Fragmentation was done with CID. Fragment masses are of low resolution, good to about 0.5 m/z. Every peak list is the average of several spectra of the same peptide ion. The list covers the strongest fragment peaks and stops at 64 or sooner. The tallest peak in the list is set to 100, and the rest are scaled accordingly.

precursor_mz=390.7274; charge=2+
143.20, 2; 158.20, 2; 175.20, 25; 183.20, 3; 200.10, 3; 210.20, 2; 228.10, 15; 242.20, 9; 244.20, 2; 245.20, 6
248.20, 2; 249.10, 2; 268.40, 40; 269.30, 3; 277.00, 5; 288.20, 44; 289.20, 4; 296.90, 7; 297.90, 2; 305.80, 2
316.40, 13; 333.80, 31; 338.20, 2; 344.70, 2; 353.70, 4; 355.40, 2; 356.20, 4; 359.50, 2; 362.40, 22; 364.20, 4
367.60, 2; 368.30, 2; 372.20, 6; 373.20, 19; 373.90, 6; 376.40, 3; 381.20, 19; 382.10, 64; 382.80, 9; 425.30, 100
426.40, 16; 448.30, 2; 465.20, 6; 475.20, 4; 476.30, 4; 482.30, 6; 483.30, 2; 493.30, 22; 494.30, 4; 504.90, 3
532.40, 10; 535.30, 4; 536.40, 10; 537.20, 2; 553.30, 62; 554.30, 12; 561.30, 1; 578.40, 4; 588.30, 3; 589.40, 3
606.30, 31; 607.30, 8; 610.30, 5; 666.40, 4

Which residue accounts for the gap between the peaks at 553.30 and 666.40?
Between the peaks lies a gap of 113.10, matching leucine or isoleucine (L/I), for which the residue mass is 113.08.

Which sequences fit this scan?
GGLQHLR (almost certain, 99%)

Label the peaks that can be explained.
y3 425.30; precursor-18^2 382.10; y4 553.30; y2 288.20; y5^2 333.80; b6 606.30; y1 175.20; b5 493.30; y6^2 362.40; y3 iso1 426.40; b3 228.10; y4 iso1 554.30; b6 iso1 607.30; y4-18 535.30; b4 356.20; b5-17 476.30; y5 666.40; b5 iso1 494.30; b5-18 475.20; a3 200.10; b6-18 588.30; b4-18 338.20

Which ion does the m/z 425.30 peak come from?
The peak at m/z 425.30 belongs to y3, i.e. the last 3 residues (HLR), charge 1+.